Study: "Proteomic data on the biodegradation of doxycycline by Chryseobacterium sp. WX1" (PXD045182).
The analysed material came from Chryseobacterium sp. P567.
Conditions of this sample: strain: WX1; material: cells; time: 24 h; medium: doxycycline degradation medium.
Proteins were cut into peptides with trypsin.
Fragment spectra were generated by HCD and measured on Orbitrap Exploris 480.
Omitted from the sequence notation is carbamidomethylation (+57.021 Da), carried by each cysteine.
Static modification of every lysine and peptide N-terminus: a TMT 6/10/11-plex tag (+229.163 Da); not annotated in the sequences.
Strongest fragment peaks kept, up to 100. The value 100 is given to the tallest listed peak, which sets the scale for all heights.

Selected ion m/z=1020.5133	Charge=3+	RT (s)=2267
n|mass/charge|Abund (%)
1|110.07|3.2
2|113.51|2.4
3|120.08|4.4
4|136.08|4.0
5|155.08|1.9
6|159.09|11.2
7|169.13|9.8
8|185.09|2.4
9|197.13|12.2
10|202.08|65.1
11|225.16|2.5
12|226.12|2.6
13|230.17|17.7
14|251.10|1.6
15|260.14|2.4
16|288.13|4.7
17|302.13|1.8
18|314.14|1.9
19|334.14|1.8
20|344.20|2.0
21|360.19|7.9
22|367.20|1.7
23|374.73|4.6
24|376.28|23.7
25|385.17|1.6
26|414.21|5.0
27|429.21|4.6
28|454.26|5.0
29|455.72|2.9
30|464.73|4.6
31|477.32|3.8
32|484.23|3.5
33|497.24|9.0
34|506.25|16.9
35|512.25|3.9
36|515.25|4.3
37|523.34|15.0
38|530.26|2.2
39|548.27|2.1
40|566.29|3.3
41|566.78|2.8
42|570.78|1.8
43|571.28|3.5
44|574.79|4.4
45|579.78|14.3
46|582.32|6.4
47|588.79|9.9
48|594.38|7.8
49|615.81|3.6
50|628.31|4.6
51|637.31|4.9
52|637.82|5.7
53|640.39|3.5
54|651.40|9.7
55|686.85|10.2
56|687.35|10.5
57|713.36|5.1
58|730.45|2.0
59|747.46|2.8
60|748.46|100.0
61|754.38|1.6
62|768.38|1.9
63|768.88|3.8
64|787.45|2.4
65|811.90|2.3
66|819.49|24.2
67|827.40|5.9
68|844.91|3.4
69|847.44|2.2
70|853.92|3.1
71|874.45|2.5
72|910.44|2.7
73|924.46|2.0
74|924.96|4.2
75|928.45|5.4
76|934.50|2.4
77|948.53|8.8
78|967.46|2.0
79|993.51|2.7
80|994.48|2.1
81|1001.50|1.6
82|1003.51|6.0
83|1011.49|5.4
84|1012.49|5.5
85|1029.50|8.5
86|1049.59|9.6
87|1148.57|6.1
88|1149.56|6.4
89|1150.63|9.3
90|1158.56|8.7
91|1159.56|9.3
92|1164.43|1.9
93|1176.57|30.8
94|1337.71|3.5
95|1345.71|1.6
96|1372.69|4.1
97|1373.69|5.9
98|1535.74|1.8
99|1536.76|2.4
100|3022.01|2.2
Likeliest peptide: SHQMNTTFPVFSTW[Oxidation]TTEAPGAFK (prob. 98%)
Modifications: oxidation on W14
Molecular formula: C134[13C]8H209N31[15N]2O40S
From protein: T9SS type A sorting domain-containing protein (EU348_14810, A0A411DPX4)
Order not fixed by the main ion series: S1-H2, F11-W14
Fragment ions:
110.07: imm(H)
120.08: imm(F)
155.08: int(PG)
159.09: imm(W)
169.13: int(PV-CO)
197.13: int(PV)
226.12: int(APG)
230.17: whole tag
302.13: int(TEA)
344.20: int(FPV)
374.73: y5 2+
376.28: y1
414.21: b5 2+
454.26: b2
455.72: b6-H2O 2+
464.73: b6 2+
506.25: b7-H2O 2+
515.25: b7 2+
523.34: y2
579.78: b8-H2O 2+
582.32: b3
588.79: b8 2+
594.38: y3
628.31: b9-H2O 2+
637.31: b9 2+
637.82: b9 2+ isotope
651.40: y4
686.85: b10 2+
687.35: b10 2+ isotope
713.36: b4
748.46: y5
819.49: y6
827.40: b5
910.44: b6-H2O
928.45: b6
948.53: y7
1001.50: a7
1011.49: b7-H2O
1012.49: b7-H2O isotope
1029.50: b7
1049.59: y8
1148.57: a8
1149.56: a8 isotope
1150.63: y9
1158.56: b8-H2O
1159.56: b8-H2O isotope
1176.57: b8
1372.69: b10
1373.69: b10 isotope